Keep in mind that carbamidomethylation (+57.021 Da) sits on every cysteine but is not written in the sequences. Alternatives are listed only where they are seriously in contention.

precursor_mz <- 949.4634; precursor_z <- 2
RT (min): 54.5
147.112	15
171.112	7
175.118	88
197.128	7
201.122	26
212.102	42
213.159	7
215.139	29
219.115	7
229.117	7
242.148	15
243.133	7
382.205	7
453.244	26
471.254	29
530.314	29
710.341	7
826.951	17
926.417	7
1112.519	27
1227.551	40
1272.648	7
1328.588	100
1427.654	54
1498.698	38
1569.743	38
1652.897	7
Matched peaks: {"int. AV": 171.112, "y(1)": 175.118, "int. VT": 201.122, "b(3)-H2O": 212.102, "int. AVA": 242.148, "b(5)-H2O": 382.205, "b(6)-H2O": 453.244, "b(6)": 471.254, "y(6)": 710.341, "y(8)": 926.417, "y(10)": 1112.519, "y(11)": 1227.551, "y(12)": 1328.588, "y(13)": 1427.654, "y(14)": 1498.698, "y(15)": 1569.743}
Peptide: GTAVAAVTDSVTDAVDYSR (0.99)
Modifications: none
Monoisotopic mass: 1896.9065 Da
Error: +3.0 ppm
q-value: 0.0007
Order not fixed by the main ion series: G1-V4, S10-V11, T12-D13, A14-S18

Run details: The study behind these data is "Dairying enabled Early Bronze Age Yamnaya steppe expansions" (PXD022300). Sample conditions: organism: Homo sapiens; material: dental calculus (ancient). The enzyme used for digestion was trypsin. MS instrument: Q Exactive HF.